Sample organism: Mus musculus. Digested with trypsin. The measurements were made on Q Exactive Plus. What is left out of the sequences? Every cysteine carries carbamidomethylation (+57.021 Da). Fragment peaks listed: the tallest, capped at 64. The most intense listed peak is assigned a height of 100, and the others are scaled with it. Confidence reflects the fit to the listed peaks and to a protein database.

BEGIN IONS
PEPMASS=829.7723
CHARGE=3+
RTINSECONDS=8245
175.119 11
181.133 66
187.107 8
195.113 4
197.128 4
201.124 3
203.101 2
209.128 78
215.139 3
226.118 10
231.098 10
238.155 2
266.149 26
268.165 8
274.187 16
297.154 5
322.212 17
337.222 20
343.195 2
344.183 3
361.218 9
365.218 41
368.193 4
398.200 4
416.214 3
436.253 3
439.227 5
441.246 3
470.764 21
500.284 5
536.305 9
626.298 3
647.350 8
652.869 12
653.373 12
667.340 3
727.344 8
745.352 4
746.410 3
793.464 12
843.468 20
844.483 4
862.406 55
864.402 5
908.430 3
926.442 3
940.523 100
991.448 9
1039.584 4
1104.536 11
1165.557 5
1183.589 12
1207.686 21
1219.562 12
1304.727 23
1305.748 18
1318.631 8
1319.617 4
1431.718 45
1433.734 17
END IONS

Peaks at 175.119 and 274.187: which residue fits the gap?
Between the peaks lies a gap of 99.068, matching valine (V), for which the residue mass is 99.068.

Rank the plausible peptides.
1. SVATGPMTPQAAAPPAVPPVFPEVR [secure, 99%]

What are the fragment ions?
175.119 is y1, 187.107 is b2, 266.149 is APP internal, 268.165 is PAV internal, 274.187 is y2, 297.154 is PQA internal, 365.218 is PPAV internal, 368.193 is PQAA internal, 398.200 is b5-H2O, 416.214 is b5, 439.227 is PQAAA internal, 441.246 is PPVF internal, 470.764 is y8^2+, 500.284 is y4, 626.298 is b7-H2O, 647.350 is y5, 652.869 is y12^2+, 653.373 is y12^2+ M+1, 667.340 is PPVFPE internal, 727.344 is b8-H2O, 745.352 is b8, 746.410 is y6, 843.468 is y7, 940.523 is y8, 1039.584 is y9, 1165.557 is b13-H2O, 1183.589 is b13, 1207.686 is y11, 1304.727 is y12

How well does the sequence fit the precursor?
Calculated m/z: 829.7737; error: -1.6 ppm.

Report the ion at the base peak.
m/z 940.523 is due to y8, that is, the last 8 residues (PPVFPEVR), charge 1+.